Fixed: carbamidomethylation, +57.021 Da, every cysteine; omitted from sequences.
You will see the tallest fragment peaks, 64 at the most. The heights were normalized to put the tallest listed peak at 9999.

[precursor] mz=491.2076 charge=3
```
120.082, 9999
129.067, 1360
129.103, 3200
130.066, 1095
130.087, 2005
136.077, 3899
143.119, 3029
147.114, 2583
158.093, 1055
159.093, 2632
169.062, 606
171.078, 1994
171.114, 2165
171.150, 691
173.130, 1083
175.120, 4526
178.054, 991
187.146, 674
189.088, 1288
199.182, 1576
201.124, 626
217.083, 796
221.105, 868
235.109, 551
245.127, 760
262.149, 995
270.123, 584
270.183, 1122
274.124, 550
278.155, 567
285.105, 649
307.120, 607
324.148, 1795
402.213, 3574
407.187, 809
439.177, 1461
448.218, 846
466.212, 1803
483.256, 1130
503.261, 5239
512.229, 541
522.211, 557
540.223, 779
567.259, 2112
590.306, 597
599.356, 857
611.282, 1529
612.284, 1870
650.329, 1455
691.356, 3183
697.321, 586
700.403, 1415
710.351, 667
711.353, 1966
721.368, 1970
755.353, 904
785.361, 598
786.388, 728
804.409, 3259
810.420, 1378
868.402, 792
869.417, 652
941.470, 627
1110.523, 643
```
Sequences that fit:
1. TDWHM[Oxidation]AFTGM[Oxidation]SR (0.99)
Calculated monoisotopic mass: 1470.6020 Da
Explained intensity: 42%
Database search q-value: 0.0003
Observed mass: 1470.601 Da
Residues whose order the peaks leave open: T1-D2, W3-H4, A6-F7, G9-M10
Fragment annotation: 120.082 (imm. F), 503.261 (y5-CH4SO), 175.120 (y1), 402.213 (y4-CH4SO), 159.093 (imm. W), 567.259 (y5), 721.368 (y7-CH4SO), 466.212 (y4), 439.177 (int DWH), 650.329 (y6-CH4SO), 189.088 (a2), 158.093 (y1-NH3), 262.149 (y2), 217.083 (b2), 868.402 (y8-CH4SO), 540.223 (b4), 245.127 (y2-NH3), 785.361 (y7), 522.211 (b4-H2O), 512.229 (a4)

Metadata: Derived from Homo sapiens. Protease for the digest: trypsin. The mass spectrometer was Q Exactive. The peak lists were processed by MaxQuant, which moves fragments of known charge to their 1+ m/z.